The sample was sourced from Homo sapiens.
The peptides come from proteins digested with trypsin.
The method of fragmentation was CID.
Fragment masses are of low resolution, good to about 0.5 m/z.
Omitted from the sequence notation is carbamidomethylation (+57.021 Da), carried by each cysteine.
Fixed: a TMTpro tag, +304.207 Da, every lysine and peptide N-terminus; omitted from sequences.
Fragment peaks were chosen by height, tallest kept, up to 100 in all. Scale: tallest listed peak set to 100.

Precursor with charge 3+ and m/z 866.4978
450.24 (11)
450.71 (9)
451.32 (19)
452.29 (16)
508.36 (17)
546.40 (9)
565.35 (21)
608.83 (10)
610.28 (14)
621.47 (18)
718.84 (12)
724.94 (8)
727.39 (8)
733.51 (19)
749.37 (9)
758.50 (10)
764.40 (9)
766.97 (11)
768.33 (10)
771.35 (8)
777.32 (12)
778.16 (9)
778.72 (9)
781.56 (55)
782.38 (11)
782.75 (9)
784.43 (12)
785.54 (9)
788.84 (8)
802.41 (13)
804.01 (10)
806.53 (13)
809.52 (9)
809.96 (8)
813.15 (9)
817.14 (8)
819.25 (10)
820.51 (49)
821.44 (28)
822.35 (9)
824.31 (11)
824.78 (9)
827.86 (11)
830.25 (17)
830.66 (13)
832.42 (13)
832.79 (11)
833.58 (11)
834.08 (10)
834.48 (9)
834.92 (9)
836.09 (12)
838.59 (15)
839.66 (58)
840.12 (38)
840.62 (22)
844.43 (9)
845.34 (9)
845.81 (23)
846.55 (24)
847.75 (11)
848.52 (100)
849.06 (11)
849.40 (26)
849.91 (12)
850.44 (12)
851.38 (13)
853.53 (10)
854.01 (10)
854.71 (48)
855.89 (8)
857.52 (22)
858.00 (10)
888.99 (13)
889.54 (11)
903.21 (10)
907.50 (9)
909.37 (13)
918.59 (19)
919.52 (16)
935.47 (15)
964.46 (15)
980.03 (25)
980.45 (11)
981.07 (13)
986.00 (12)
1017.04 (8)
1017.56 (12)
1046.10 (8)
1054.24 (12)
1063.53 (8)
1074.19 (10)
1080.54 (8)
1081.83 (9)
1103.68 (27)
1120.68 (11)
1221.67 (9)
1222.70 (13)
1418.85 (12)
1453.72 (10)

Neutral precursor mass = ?
Mass (neutral) 2596.472 Da, computed as (m/z − 1.00728) × 3.

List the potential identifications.
FLPASPYVSDLGQHPVLLALR
Est. probability: 99%

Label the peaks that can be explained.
{"781.56": "y7", "918.59": "y8", "1103.68": "y10", "608.83": "y11++", "1418.85": "y13", "1017.04": "y19++", "565.35": "b2", "733.51": "b4", "820.51": "b5", "1080.54": "b7", "840.12": "b13++", "889.54": "y16++ or a6", "782.38": "y7 M+1", "821.44": "b5 M+1"}

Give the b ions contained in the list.
b2, b4, b5, b7 and b13.

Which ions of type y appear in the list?
y7, y8, y10, y11, y13 and y19.

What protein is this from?
Protein MMS22-like (MMS22L, Q6ZRQ5), residues 1034 to 1054.